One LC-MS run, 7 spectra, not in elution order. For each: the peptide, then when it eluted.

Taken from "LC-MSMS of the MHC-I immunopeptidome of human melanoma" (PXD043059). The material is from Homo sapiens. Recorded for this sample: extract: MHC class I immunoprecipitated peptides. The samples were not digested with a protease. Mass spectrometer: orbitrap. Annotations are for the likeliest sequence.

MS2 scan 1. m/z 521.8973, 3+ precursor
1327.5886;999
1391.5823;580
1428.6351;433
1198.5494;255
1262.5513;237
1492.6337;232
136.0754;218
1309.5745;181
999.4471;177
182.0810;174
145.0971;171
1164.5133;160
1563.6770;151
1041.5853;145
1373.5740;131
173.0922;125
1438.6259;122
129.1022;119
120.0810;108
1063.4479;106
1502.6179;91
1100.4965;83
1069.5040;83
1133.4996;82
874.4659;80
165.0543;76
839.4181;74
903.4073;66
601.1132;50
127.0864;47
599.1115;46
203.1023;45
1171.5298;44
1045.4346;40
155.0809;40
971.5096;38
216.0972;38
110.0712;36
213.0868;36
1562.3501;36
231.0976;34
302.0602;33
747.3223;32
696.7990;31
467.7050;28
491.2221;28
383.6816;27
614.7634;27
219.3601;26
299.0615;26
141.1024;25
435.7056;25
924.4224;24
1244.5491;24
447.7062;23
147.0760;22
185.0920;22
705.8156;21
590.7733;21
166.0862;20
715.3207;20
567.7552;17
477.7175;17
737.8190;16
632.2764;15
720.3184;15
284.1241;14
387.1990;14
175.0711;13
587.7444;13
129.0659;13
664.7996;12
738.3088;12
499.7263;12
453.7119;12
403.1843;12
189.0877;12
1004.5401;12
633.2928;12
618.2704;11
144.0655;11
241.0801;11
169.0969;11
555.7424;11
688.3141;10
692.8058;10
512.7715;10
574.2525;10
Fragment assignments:
182.0810	y(1)+
747.3223	y(5)+
903.4073	y(6)+
1133.4996	y(8)+
1262.5513	y(9)+
1391.5823	y(10)+
1492.6337	y(11)+
173.0922	b(2)+
618.2704	b(10)++
839.4181	y(6)-CH4SO+
1069.5040	y(8)-CH4SO+
1198.5494	y(9)-CH4SO+
1244.5491	y(9)-H2O+
1327.5886	y(10)-CH4SO+
1373.5740	y(10)-H2O+
1428.6351	y(11)-CH4SO+
737.8190	y(11)-H2O++
738.3088	y(11)-NH3++
155.0809	b(2)-H2O+
284.1241	b(3)-H2O+
1171.5298	b(10)-CH4SO+
145.0971	a(2)+
1563.6770	precursor+
387.1990	int(TER)
120.0810	immonium F
136.0754	immonium Y
Call: ATEETERRM[+15.9949]DFY (near certain)
Recorded at 41.1 min

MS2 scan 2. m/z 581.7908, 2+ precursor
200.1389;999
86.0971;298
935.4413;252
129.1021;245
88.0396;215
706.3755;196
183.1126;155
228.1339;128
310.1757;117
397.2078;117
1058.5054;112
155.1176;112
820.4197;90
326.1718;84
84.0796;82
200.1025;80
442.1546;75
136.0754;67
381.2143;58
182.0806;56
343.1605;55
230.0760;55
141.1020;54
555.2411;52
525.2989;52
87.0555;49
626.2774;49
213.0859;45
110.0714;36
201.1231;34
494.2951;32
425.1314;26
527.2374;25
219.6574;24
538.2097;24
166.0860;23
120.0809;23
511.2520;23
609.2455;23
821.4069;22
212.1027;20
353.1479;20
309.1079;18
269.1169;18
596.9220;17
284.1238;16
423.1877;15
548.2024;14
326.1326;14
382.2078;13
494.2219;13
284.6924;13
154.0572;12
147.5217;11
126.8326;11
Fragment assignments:
182.0806	y(1)+
310.1757	y(2)+
381.2143	y(3)+
494.2951	y(4)+
706.3755	y(6)+
820.4197	y(7)+
935.4413	y(8)+
228.1339	b(2)+
343.1605	b(3)+
326.1326	b(3)-NH3+
87.0555	a(1)+
200.1389	a(2)+
212.1027	int(NP)
213.0859	int(PD)
230.0760	int(DN)
326.1718	int(PDL)
397.2078	int(PDLA)
442.1546	int(DNPD)
525.2989	int(PDLAK)
84.0796	immonium K-NH3
86.0971	immonium L/I
88.0396	immonium D
136.0754	immonium Y
Call: NIDNPDLAKY (near certain)
Recorded at 58.3 min

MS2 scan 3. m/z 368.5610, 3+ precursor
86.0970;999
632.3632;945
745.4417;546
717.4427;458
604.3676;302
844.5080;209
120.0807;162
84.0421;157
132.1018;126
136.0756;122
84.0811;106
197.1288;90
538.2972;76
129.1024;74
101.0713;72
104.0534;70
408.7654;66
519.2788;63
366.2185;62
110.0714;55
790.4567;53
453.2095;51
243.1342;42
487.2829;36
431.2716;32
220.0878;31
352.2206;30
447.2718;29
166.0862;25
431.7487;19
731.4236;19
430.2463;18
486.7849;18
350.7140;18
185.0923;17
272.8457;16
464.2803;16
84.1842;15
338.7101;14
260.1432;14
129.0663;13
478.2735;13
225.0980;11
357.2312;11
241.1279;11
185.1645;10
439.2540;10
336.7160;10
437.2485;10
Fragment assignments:
132.1018	y(1)+
519.2788	b(4)+
260.1432	b(4)++
632.3632	b(5)+
745.4417	b(6)+
844.5080	b(7)+
486.7849	b(8)++
243.1342	y(2)-NH3+
478.2735	b(8)-NH3++
101.0713	a(1)+
604.3676	a(5)+
86.0970	immonium L/I
110.0714	immonium H
Call: QRHPLLVQL (very likely)
Recorded at 59.0 min

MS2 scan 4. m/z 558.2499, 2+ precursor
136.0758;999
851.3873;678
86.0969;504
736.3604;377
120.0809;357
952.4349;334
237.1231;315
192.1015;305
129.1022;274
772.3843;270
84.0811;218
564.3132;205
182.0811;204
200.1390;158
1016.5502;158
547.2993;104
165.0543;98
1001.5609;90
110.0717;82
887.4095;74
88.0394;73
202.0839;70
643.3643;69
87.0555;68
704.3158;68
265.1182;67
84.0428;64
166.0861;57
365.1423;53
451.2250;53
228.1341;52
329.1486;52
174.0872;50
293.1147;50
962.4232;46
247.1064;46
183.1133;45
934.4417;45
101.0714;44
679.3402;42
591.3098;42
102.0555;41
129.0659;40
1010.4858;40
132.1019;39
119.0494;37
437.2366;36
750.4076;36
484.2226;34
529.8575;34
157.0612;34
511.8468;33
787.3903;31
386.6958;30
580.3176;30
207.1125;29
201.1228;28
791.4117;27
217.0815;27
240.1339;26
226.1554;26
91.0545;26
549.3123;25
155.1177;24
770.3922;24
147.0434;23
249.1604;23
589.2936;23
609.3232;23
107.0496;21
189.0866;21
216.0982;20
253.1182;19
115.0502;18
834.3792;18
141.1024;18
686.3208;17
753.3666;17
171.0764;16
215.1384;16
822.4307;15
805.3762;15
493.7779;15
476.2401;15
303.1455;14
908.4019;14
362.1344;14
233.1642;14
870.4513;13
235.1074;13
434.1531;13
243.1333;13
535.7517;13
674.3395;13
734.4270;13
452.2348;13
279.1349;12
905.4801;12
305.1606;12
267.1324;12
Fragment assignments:
166.0861	y(1)+
451.2250	y(3)+
564.3132	y(4)+
679.3402	y(5)+
736.3604	y(6)+
851.3873	y(7)+
952.4349	y(8)+
265.1182	b(2)+
305.1606	y(2)-NH3+
247.1064	b(2)-H2O+
362.1344	b(3)-H2O+
237.1231	a(2)+
189.0866	int(TD-CO)
215.1384	int(LE-CO)
217.0815	int(TD)
243.1333	int(LE)
84.0428	immonium E-H2O
86.0969	immonium L/I
88.0394	immonium D
102.0555	immonium E
120.0809	immonium F
136.0758	immonium Y
Call: YTDGDLERF (very likely)
Recorded at 61.7 min

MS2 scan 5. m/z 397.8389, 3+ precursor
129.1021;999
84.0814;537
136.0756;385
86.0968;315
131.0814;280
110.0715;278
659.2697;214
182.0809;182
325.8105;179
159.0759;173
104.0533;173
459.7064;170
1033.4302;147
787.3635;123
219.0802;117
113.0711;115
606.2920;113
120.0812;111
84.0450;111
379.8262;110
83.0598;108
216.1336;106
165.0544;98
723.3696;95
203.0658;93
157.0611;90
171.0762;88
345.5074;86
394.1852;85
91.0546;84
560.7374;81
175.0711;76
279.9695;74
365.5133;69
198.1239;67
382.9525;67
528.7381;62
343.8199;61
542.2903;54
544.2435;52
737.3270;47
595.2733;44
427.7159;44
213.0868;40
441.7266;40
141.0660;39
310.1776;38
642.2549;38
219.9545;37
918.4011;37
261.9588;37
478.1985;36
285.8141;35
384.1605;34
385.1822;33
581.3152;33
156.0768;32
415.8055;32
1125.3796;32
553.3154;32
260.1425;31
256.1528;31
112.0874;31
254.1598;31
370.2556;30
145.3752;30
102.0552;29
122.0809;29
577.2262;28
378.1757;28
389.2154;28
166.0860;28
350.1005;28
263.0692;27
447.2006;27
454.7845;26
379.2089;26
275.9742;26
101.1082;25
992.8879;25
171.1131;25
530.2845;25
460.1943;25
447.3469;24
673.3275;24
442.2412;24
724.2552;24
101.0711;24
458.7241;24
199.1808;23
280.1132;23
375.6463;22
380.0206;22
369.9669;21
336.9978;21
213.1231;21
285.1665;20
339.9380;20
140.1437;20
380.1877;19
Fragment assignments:
182.0809	y(1)+
310.1776	y(2)+
544.2435	y(4)+
659.2697	y(5)+
787.3635	y(6)+
394.1852	y(6)++
918.4011	y(7)+
459.7064	y(7)++
1033.4302	y(8)+
560.7374	y(9)++
159.0759	b(2)+
595.2733	y(5)-CH4SO+
723.3696	y(6)-CH4SO+
385.1822	y(6)-H2O++
528.7381	y(9)-CH4SO++
141.0660	b(2)-H2O+
131.0814	a(2)+
350.1005	int(DM[+15.9949]S)
478.1985	int(KDM[+15.9949]S)
84.0814	immonium K-NH3
101.1082	immonium K
104.0533	immonium M
136.0756	immonium Y
Call: ASDMKDM[+15.9949]SKY (near certain)
Recorded at 24.0 min

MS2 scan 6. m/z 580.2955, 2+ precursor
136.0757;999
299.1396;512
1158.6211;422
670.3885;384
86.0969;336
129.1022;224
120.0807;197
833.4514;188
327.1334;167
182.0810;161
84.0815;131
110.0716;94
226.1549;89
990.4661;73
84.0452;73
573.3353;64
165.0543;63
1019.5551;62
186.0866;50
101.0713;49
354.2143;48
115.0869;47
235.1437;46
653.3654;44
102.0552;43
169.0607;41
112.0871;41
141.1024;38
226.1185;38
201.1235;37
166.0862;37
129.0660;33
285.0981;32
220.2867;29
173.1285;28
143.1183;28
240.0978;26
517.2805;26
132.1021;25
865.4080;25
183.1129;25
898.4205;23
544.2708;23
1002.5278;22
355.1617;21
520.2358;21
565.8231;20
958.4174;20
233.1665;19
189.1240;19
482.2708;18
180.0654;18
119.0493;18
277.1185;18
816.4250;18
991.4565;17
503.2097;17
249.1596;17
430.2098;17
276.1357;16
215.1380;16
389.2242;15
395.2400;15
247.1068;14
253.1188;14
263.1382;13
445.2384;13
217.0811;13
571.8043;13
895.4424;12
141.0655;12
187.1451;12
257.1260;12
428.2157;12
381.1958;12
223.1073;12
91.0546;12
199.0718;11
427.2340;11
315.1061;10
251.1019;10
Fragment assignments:
132.1021	y(1)+
189.1240	y(2)+
445.2384	y(4)+
573.3353	y(5)+
670.3885	y(6)+
833.4514	y(7)+
327.1334	b(2)+
428.2157	y(4)-NH3+
653.3654	y(6)-NH3+
816.4250	y(7)-NH3+
299.1396	a(2)+
186.0866	int(QG)
226.1549	int(PK)
257.1260	int(QQ)
354.2143	int(PKQ)
482.2708	int(PKQQ)
517.2805	int(YPKQ)
84.0452	immonium Q-NH3
84.0815	immonium K-NH3
86.0969	immonium L/I
101.0713	immonium Q
136.0757	immonium Y
Call: YYYPKQQGL (near certain)
Recorded at 55.0 min

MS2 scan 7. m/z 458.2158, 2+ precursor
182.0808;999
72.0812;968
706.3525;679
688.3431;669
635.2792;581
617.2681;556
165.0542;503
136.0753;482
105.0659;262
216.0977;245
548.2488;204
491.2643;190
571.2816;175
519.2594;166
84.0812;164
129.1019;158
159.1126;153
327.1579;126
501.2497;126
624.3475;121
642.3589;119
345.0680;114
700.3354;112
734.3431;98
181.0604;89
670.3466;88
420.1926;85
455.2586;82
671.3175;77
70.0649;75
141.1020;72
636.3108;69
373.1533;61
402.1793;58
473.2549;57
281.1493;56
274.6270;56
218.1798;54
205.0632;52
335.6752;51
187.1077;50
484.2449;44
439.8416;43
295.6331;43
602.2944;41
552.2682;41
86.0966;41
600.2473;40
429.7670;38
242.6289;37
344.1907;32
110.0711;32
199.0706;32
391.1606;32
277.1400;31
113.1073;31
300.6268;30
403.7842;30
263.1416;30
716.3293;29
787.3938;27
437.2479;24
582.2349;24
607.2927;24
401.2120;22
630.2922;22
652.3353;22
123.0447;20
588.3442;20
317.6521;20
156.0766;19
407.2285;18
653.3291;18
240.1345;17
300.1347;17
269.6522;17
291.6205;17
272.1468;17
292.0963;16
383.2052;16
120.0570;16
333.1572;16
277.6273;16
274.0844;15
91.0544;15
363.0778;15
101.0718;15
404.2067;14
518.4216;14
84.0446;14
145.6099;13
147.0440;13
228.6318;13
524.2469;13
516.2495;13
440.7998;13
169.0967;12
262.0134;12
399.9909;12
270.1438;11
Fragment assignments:
182.0808	y(1)+
281.1493	y(2)+
700.3354	y(6)+
216.0977	b(2)+
344.1907	b(3)+
401.2120	b(4)+
548.2488	b(5)+
274.6270	b(5)++
635.2792	b(6)+
734.3431	b(7)+
199.0706	b(2)-NH3+
383.2052	b(4)-H2O+
571.2816	b(6)-CH4SO+
617.2681	b(6)-H2O+
670.3466	b(7)-CH4SO+
716.3293	b(7)-H2O+
706.3525	a(7)+
159.1126	int(SV-CO)
169.0967	int(SV-H2O)
187.1077	int(SV)
205.0632	int(GM[+15.9949])
274.0844	int(GM[+15.9949]S-H2O)
292.0963	int(GM[+15.9949]S)
333.1572	int(KGM[+15.9949])
391.1606	int(GM[+15.9949]SV)
420.1926	int(KGM[+15.9949]S)
72.0812	immonium V
84.0446	immonium Q-NH3
84.0812	immonium K-NH3
101.0718	immonium Q
136.0753	immonium Y
Call: SQKGM[+15.9949]SVY (near certain)
Recorded at 25.9 min